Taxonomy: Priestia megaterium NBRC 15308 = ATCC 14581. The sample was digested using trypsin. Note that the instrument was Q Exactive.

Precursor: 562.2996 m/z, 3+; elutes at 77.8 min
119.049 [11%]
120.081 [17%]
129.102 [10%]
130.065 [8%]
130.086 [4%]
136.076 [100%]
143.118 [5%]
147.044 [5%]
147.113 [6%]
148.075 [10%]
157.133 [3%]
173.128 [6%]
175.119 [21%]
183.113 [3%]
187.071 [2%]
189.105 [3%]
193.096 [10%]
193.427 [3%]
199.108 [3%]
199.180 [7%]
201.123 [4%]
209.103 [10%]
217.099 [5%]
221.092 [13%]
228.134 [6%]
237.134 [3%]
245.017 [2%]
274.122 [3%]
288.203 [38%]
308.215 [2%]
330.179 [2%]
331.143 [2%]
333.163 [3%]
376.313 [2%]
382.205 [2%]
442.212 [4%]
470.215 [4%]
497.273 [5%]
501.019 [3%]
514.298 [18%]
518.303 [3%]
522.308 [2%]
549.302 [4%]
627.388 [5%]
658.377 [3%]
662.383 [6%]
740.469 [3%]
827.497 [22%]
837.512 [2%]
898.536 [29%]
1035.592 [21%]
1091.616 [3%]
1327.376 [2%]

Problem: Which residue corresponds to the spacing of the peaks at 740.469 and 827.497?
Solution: Here the gap is 87.028, a match for serine (S) with its residue mass of 87.032.

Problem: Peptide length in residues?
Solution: It contains 15 residues.

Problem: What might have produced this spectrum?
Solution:
#1 YGCINVHASLLPELR, 0.99

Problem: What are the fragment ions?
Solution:
175.119  y1
288.203  y2
514.298  y4
627.388  y5
740.469  y6
827.497  y7
898.536  y8
1035.592  y9
518.303  y9++
221.092  b2
497.273  y4-NH3
193.096  a2
173.128  SL-CO internal
183.113  SL-H2O internal
189.105  CI-CO internal
201.123  SL internal
209.103  HA internal
217.099  CI internal
228.134  IN internal
237.134  VH internal
274.122  GCI internal
331.143  CIN internal
136.076  immonium Y

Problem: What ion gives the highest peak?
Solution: For m/z 136.076, the assignment is immonium Y: the immonium ion of tyrosine.